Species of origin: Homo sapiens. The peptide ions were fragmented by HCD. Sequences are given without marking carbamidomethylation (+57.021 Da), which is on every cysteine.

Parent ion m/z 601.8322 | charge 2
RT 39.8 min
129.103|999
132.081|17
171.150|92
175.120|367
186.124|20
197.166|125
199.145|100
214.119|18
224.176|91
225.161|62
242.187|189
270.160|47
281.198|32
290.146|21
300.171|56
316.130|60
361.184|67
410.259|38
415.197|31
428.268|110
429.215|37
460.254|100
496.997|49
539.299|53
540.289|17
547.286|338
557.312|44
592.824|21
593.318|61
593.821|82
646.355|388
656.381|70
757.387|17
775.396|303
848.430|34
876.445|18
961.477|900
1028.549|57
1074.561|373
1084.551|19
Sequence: KLWEVSVADR (0.99)
PTMs: none
Precursor error: +3.6 ppm
Protein match: NF-kappa-B inhibitor-interacting Ras-like protein 2 (NKIRAS2, Q9NYR9)
Location: 145-154
Species: Homo sapiens
Neutral mass: 1201.650 Da
Assigned peaks:
129.103|999 "unassigned"
132.081|17 "unassigned"
171.150|92 "unassigned"
175.120|367 "y1"
186.124|20 "unassigned"
197.166|125 "unassigned"
199.145|100 "unassigned"
214.119|18 "unassigned"
224.176|91 "b2-H2O"
225.161|62 "b2-NH3"
242.187|189 "b2"
270.160|47 "unassigned"
281.198|32 "unassigned"
290.146|21 "y2"
300.171|56 "int LW"
316.130|60 "int WE"
361.184|67 "y3"
410.259|38 "b3-H2O"
415.197|31 "int WEV"
428.268|110 "b3"
429.215|37 "int LWE"
460.254|100 "y4"
496.997|49 "unassigned"
539.299|53 "b4-H2O"
540.289|17 "b4-NH3"
547.286|338 "y5"
557.312|44 "b4"
592.824|21 "prec-H2O²⁺"
593.318|61 "prec-NH3²⁺"
593.821|82 "prec-NH3²⁺+i"
646.355|388 "y6"
656.381|70 "b5"
757.387|17 "y7-H2O"
775.396|303 "y7"
848.430|34 "unassigned"
876.445|18 "unassigned"
961.477|900 "y8"
1028.549|57 "b9"
1074.561|373 "y9"
1084.551|19 "unassigned"